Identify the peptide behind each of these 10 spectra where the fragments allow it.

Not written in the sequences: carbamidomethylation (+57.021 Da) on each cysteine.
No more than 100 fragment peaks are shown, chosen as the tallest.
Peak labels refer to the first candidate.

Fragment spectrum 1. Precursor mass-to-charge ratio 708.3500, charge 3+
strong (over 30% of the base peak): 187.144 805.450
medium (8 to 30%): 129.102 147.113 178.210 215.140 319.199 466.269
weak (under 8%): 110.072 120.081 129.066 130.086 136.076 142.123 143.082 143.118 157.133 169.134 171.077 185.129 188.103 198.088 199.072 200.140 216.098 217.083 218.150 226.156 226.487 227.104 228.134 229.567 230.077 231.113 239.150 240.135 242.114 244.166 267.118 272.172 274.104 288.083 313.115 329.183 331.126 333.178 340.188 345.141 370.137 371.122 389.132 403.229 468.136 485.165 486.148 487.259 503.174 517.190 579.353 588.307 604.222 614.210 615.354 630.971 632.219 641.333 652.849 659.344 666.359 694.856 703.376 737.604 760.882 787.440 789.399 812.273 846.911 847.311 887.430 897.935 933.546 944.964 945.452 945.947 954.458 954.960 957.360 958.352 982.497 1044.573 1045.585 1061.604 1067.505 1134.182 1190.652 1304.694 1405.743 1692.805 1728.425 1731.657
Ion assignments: 147.113 = y1 +K; 218.150 = y2 +A; 319.199 = y3 +T; 466.269 = y4 +F; 579.353 = y5 +I; 805.450 = y7 +PE; 403.229 = y7^2; 933.546 = y8 +K; 1061.604 = y9 +Q; 1190.652 = y10 +E; 1304.694 = y11 +N; 652.849 = y11^2; 1405.743 = y12 +T; 703.376 = y12^2; 760.882 = y13^2 +D; 789.399 = y14^2 +G; 1692.805 = y15 +N(deam); 846.911 = y15^2; 954.458 = y17^2 +NT; 215.140 = b2 +TI; 329.183 = b3 +N; 129.102 = y1-H2O; 130.086 = y1-NH3; 200.140 = y2-H2O; 787.440 = y7-H2O; 1044.573 = y9-NH3; 694.856 = y12-NH3^2; 945.452 = y17-H2O^2; 945.947 = y17-NH3^2; 187.144 = a2; 188.103 = int NT-CO; 198.088 = int NT-H2O; 199.072 = int TN(deam)-H2O; 216.098 = int NT; 217.083 = int TN(deam); 226.156 = int KP; 227.104 = int PE; 228.134 = int IN; 274.104 = int TN(deam)G; 288.083 = int N(deam)GD; 313.115 = int NTN(deam)-H2O; 331.126 = int NTN(deam); 340.188 = int PEI; 345.141 = int TNE; 389.132 = int TN(deam)GD; 487.259 = int PEIF; 588.307 = int PEIFT; 659.344 = int PEIFTA; 120.081 = immonium F; 954.960 = y17^2 13C; 1045.585 = y9-NH3 13C
Plausible peptides: {"TINTN(deam)GDTNEQKPEIFTAK with an M+1 precursor": "99%"}
Mods: deamidation on N5 | Intensity explained: 76% | Precursor neutral mass: 2122.028 Da (M+1 peak) | Stretches of unproven order: T1-I2, P13-E14

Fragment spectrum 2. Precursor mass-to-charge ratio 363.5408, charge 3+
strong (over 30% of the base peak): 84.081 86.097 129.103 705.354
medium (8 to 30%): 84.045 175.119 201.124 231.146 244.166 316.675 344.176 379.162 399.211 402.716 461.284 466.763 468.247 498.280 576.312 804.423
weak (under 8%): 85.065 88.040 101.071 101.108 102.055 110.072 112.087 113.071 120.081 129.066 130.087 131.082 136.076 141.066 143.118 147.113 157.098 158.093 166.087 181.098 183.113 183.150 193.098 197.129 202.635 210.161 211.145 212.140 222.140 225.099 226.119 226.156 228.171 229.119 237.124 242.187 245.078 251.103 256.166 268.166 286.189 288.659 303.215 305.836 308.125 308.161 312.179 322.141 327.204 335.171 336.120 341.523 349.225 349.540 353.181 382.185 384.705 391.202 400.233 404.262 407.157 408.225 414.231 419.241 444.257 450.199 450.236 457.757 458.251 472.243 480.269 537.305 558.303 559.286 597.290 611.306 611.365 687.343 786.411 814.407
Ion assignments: 175.119 = y1 +R; 303.215 = y2 +K; 404.262 = y3 +T; 202.635 = y3^2; 461.284 = y4 +G; 231.146 = y4^2; 576.312 = y5 +D; 288.659 = y5^2; 705.354 = y6 +E; 353.181 = y6^2; 804.423 = y7 +V; 402.716 = y7^2; 466.763 = y8^2 +K; 158.093 = y1-NH3; 286.189 = y2-NH3; 444.257 = y4-NH3; 222.140 = y4-H2O^2; 558.303 = y5-H2O; 559.286 = y5-NH3; 687.343 = y6-H2O; 344.176 = y6-H2O^2; 786.411 = y7-H2O; 457.757 = y8-H2O^2; 458.251 = y8-NH3^2; 472.243 = int KVED; 84.045 = immonium E-H2O; 84.081 = immonium K-NH3; 86.097 = immonium L/I; 88.040 = immonium D; 101.108 = immonium K; 102.055 = immonium E; 112.087 = immonium R-NH3
Plausible peptides: {"(ac)-IKVEDGTKR with an M+1 precursor": "90%"}
Mods: acetylation on the N-terminus | Intensity explained: 50% | Precursor neutral mass: 1087.601 Da (M+1 peak) | Stretches of unproven order: none

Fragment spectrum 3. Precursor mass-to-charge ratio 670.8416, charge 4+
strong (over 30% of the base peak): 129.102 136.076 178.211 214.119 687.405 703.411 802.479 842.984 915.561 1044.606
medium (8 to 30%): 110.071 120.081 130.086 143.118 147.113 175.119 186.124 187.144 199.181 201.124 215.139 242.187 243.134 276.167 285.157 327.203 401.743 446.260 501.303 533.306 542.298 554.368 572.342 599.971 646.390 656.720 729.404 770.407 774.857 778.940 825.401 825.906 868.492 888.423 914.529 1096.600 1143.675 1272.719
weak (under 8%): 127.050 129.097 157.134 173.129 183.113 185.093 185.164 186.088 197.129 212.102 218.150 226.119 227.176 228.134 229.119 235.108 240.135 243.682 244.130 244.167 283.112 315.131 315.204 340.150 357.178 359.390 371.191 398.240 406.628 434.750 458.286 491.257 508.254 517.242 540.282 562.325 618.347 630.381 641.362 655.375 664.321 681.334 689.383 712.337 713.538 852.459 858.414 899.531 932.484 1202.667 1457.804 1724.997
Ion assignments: none made
Plausible peptides: unassigned
Precursor neutral mass: 2679.337 Da

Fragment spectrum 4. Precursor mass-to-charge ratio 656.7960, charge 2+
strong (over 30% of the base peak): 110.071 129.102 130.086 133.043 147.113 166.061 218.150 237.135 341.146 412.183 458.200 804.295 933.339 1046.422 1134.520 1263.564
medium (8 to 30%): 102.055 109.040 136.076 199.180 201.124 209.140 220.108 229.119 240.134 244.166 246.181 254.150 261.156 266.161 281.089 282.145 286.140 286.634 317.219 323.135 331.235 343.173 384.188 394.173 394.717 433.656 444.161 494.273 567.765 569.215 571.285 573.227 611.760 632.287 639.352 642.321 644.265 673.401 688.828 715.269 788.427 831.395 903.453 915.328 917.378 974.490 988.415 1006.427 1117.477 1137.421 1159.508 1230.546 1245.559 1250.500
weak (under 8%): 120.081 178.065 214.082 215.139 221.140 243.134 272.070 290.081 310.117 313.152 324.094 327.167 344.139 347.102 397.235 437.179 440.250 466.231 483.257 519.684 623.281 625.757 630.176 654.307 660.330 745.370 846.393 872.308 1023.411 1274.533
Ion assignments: none made
Plausible peptides: no peptide assigned
Precursor neutral mass: 1311.577 Da

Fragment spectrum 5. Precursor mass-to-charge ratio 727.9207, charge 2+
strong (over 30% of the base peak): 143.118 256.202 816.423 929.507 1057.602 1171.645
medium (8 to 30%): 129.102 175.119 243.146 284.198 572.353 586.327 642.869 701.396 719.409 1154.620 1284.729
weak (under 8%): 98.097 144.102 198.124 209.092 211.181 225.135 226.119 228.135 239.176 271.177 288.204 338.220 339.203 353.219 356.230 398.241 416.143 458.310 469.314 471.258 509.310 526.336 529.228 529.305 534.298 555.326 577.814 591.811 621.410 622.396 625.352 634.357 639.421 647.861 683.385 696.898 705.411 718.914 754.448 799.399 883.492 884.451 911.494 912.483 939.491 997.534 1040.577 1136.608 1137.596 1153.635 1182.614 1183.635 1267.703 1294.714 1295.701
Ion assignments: none made
Plausible peptides: no peptide assigned
Precursor neutral mass: 1453.827 Da

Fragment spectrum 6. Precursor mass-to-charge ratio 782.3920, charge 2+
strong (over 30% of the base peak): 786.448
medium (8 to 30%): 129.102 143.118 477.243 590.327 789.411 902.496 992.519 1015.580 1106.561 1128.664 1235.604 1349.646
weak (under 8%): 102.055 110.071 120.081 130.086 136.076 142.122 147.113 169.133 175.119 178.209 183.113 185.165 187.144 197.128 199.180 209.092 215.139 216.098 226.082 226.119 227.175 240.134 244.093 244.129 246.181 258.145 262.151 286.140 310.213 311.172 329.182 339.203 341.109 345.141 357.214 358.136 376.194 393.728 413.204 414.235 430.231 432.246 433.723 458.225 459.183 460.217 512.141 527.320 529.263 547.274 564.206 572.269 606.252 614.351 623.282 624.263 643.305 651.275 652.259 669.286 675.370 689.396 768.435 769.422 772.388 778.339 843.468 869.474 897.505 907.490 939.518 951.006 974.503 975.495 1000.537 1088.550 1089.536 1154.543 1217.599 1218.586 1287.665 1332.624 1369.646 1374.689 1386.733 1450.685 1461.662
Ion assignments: none made
Plausible peptides: unassigned
Precursor neutral mass: 1562.769 Da

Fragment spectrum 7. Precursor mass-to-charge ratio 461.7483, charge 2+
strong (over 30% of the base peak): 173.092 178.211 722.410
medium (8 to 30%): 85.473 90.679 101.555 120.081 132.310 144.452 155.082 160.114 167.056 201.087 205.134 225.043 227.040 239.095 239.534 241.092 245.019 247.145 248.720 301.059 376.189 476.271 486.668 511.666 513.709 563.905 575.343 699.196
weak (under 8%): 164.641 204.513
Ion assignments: none made
Plausible peptides: no confident match
Precursor neutral mass: 921.482 Da

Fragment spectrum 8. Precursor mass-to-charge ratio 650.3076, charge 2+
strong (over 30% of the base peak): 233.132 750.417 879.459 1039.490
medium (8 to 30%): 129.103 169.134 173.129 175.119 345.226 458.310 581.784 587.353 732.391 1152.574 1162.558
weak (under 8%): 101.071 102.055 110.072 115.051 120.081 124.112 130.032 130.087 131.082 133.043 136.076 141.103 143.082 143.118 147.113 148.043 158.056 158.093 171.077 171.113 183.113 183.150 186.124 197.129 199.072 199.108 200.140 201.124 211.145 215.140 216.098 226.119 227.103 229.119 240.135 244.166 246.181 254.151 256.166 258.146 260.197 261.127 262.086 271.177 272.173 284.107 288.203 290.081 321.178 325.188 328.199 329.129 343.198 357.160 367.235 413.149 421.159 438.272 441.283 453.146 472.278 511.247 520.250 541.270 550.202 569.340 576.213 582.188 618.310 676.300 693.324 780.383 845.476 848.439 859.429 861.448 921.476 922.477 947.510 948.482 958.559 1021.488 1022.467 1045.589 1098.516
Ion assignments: 175.119 = y1 +R; 288.203 = y2 +I; 345.226 = y3 +G; 458.310 = y4 +L; 587.353 = y5 +E; 750.417 = y6 +Y; 879.459 = y7 +E; 1039.490 = y8 +C; 520.250 = y8^2; 1152.574 = y9 +I; 261.127 = b2 +M(ox)I; 421.159 = b3 +C; 550.202 = b4 +E; 158.093 = y1-NH3; 271.177 = y2-NH3; 328.199 = y3-NH3; 441.283 = y4-NH3; 569.340 = y5-H2O; 861.448 = y7-H2O; 1021.488 = y8-H2O; 1022.467 = y8-NH3; 511.247 = y8-H2O^2; 197.129 = b2-CH4SO; 357.160 = b3-CH4SO; 233.132 = a2; 618.310 = prec-CH4SO^2; 143.118 = int LG-CO; 171.113 = int LG; 262.086 = int CE-CO; 290.081 = int CE; 453.146 = int CEY; 582.188 = int CEYE; 102.055 = immonium E; 133.043 = immonium C(cam); 136.076 = immonium Y
Plausible peptides: {"M(ox)ICEYELGIR": "99%"}
Mods: oxidation on M1 | Mass error: +0.6 ppm | Intensity explained: 62% | Precursor neutral mass: 1298.601 Da | Stretches of unproven order: none

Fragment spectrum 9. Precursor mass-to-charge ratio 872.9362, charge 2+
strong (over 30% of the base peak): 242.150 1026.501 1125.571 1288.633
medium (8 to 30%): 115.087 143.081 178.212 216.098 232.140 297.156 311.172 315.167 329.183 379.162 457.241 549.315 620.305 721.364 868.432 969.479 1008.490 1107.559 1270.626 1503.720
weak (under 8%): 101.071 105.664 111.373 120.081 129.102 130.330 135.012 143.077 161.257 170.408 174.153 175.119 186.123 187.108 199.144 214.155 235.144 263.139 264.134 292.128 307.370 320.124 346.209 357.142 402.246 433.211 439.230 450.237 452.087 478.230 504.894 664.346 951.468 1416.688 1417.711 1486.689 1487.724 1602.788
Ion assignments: 175.119 = y1 +R; 232.140 = y2 +G; 402.246 = y4 +GL; 549.315 = y5 +F; 664.346 = y6 +D; 721.364 = y7 +G; 868.432 = y8 +F; 969.479 = y9 +T; 1026.501 = y10 +G; 1125.571 = y11 +V; 1288.633 = y12 +Y; 1416.688 = y13 +Q; 1503.720 = y14 +S; 1602.788 = y15 +V; 951.468 = y9-H2O; 1008.490 = y10-H2O; 1107.559 = y11-H2O; 1270.626 = y12-H2O; 1486.689 = y14-NH3; 187.108 = int VS; 216.098 = int SQ; 235.144 = int YV-CO; 263.139 = int YV; 264.134 = int QY-CO; 292.128 = int QY; 297.156 = int VSQ-H2O; 315.167 = int VSQ; 320.124 = int FGD; 379.162 = int SQY; 433.211 = int DFGL; 478.230 = int VSQY; 101.071 = immonium Q; 120.081 = immonium F; 1417.711 = y13 13C
Plausible peptides: {"(ac)-VVSQYVGTFGDFGLGR with an M+1 precursor": "85%"}
Mods: acetylation on the N-terminus | Intensity explained: 72% | Precursor neutral mass: 1743.858 Da (M+1 peak) | Stretches of unproven order: G13-L14

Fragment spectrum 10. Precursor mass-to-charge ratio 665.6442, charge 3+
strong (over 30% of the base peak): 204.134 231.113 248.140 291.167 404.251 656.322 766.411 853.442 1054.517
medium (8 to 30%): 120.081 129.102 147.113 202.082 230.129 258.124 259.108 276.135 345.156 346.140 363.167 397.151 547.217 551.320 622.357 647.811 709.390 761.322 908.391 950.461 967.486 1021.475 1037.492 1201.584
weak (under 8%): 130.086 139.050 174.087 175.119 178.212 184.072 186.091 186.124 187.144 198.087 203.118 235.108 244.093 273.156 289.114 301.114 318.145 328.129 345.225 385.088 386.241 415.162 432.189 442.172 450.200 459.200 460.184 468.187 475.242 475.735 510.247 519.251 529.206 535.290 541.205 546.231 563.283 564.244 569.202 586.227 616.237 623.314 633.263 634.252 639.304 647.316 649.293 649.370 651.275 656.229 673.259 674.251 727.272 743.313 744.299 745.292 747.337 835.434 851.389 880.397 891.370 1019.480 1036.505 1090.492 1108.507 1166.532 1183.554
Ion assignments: none made
Plausible peptides: no peptide assigned
Precursor neutral mass: 1993.911 Da

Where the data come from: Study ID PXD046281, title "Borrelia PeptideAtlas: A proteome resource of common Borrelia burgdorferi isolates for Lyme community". Source species: Borreliella burgdorferi. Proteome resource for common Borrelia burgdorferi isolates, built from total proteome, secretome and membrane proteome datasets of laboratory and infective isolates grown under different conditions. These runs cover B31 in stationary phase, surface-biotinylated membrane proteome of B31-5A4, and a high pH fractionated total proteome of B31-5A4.